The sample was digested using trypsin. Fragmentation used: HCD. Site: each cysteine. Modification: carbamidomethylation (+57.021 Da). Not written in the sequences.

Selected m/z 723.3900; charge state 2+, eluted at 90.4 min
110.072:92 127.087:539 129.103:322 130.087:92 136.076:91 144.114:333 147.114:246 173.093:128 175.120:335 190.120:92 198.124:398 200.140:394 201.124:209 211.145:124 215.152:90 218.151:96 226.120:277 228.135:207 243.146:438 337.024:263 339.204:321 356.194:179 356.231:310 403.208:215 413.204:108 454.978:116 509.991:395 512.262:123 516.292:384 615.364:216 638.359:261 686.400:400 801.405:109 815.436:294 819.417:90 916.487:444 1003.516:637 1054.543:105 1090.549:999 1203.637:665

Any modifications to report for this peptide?
Yes. Present: carbamylation on the N-terminus.

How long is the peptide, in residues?
13 residues in total.

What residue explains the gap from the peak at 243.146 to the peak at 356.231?
The peaks are 113.085 apart, matching leucine or isoleucine (L/I) with residue mass 113.084.

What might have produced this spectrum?
[+43.0058]-KAISSTEAVLNNR (very strong)

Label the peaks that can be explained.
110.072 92 n/a
127.087 539 n/a
129.103 322 n/a
130.087 92 n/a
136.076 91 n/a
144.114 333 a1
147.114 246 n/a
173.093 128 n/a
175.120 335 y1
190.120 92 n/a
198.124 398 n/a
200.140 394 int LN-CO
201.124 209 int IS
211.145 124 n/a
215.152 90 a2
218.151 96 n/a
226.120 277 b2-NH3
228.135 207 int LN
243.146 438 b2
337.024 263 n/a
339.204 321 b3-NH3
356.194 179 n/a
356.231 310 b3
403.208 215 y3
413.204 108 n/a
454.978 116 n/a
509.991 395 n/a
512.262 123 n/a
516.292 384 y4
615.364 216 y5
638.359 261 n/a
686.400 400 y6
801.405 109 n/a
815.436 294 y7
819.417 90 n/a
916.487 444 y8
1003.516 637 y9
1054.543 105 n/a
1090.549 999 y10
1203.637 665 y11